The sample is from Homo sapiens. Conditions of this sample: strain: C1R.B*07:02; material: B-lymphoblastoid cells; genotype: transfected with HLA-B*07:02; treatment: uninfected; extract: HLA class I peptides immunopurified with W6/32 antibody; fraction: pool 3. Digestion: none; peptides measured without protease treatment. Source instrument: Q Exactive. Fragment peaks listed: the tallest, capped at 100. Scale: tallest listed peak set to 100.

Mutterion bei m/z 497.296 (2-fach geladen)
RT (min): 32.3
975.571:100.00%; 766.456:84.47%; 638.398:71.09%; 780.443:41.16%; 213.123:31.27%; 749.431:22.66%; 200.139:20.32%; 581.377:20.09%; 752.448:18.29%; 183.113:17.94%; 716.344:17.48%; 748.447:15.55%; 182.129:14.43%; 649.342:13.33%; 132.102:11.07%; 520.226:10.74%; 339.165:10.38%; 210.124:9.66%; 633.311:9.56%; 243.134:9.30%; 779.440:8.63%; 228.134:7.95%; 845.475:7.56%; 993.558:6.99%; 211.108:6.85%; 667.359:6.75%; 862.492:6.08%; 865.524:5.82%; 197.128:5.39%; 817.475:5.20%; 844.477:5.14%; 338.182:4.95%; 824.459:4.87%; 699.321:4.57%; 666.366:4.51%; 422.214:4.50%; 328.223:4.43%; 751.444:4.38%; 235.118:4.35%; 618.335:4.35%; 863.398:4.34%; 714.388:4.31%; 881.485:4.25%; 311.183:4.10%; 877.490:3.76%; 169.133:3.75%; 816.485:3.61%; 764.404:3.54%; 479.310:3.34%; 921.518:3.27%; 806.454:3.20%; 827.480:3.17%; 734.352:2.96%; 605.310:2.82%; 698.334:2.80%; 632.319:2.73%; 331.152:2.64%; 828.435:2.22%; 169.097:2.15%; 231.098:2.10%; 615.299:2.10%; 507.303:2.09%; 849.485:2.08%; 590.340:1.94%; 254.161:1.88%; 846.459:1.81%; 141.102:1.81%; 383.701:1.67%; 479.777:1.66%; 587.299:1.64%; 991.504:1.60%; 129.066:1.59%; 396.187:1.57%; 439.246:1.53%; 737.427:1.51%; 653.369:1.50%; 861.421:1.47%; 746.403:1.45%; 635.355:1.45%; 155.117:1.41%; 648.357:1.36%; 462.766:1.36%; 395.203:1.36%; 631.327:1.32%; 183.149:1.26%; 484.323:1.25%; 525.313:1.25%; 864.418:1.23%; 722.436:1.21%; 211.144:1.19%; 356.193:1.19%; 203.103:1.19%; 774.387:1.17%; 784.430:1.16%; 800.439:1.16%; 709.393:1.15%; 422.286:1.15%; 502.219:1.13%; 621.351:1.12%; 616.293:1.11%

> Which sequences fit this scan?
QVQGPRPVL
Confidence: very strong
Alternatives: nothing close

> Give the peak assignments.
132.102: y1; 169.133: internal-PV-CO; 197.128: internal-PV; 200.139: a2; 210.124: b2-H2O; 211.108: b2-NH3; 228.134: b2; 254.161: internal-PR; 311.183: internal-GPR; 328.223: y3; 338.182: b3-H2O; 339.165: b3-NH3; 356.193: b3; 395.203: b4-H2O; 396.187: b4-NH3; 484.323: y4; 581.377: y5; 638.398: y6; 648.357: b6-H2O; 649.342: b6-NH3; 666.366: b6; 749.431: y7-NH3; 766.456: y7; 844.477: b8-H2O; 862.492: b8; 865.524: y8